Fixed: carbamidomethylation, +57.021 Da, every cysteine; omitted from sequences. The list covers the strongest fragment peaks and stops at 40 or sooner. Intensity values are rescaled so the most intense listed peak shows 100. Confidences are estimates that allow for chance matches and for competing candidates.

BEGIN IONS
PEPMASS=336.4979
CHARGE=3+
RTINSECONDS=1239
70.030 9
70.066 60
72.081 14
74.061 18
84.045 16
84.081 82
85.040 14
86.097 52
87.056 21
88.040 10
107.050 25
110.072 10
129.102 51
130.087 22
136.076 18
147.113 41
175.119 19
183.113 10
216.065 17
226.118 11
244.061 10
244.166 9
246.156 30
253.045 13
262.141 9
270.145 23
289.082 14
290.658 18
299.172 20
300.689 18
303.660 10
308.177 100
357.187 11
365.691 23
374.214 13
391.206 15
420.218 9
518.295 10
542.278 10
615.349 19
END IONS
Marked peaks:
147.113 y1 +K
74.061 y1^2+
262.141 y2 +D
518.295 y4 +QK
615.349 y5 +P
308.177 y5^2+
365.691 y6^2+ +D
129.102 y1-18
130.087 y1-17
299.172 y5-18^2+
87.056 a1
226.118 internal-PQ
70.066 imm. P
84.045 imm. Q-17
84.081 imm. K-17
88.040 imm. D
136.076 imm. Y
Possible peptides:
* NYDPQKDK (99%)
Mods: none
Formula: C43H66N12O16
Mass error: -0.1 ppm
Bond coverage: 5 of 7
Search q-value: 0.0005
Protein: Large ribosomal subunit protein uL1 (RPL10A, P62906)
Observed mass: 1006.472 Da

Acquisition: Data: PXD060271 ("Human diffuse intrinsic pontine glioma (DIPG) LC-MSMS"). Sample source (organism): Homo sapiens. Whole cell lysates pulled down with anti-Flag affinity gel; eluates run on SDS-PAGE, Coomassie-stained, all bands excised and in-gel digested; LC-MS/MS on Q Exactive HF; proteins searched against human UniProt at 1% FDR. Digestion protease: trypsin. Spectra from Q Exactive HF, fragmentation method HCD.